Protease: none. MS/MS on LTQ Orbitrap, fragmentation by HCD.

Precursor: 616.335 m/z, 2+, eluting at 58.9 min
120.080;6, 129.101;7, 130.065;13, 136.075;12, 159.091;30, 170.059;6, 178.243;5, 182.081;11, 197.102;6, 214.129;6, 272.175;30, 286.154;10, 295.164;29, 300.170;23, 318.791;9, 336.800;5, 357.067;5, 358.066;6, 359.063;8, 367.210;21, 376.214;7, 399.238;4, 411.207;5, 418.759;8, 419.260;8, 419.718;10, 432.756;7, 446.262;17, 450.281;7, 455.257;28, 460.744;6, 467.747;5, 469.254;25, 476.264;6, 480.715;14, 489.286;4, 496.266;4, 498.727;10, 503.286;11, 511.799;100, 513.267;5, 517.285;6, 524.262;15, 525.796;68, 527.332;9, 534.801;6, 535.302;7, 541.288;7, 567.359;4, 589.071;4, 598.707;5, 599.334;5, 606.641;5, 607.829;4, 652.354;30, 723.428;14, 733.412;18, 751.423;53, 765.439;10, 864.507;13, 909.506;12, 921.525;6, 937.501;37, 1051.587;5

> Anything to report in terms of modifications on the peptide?
No reportable modification.

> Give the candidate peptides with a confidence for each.
GRYFKVWLY, near certain, 99%

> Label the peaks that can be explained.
{"immonium F": 120.08, "immonium Y": 136.08, "immonium W": 159.09, "y1": 182.08, "b2-NH3": 197.10, "b2": 214.13, "internal WL-CO": 272.18, "internal VW": 286.15, "y2": 295.16, "internal WL": 300.17, "b6-H2O^2": 367.21, "b6^2": 376.21, "internal VWL": 399.24, "b7-NH3^2": 460.74, "b7^2": 469.25, "a4": 496.27, "b8-NH3^2": 517.29, "b4": 524.26, "b8^2": 525.80, "internal KVWL": 527.33, "b5": 652.35, "a6": 723.43, "b6-H2O": 733.41, "b6": 751.42, "a7": 909.51, "b7": 937.50}

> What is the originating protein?
Carnitine O-palmitoyltransferase 1, liver isoform (CPT1A, P50416), residues 340 to 348.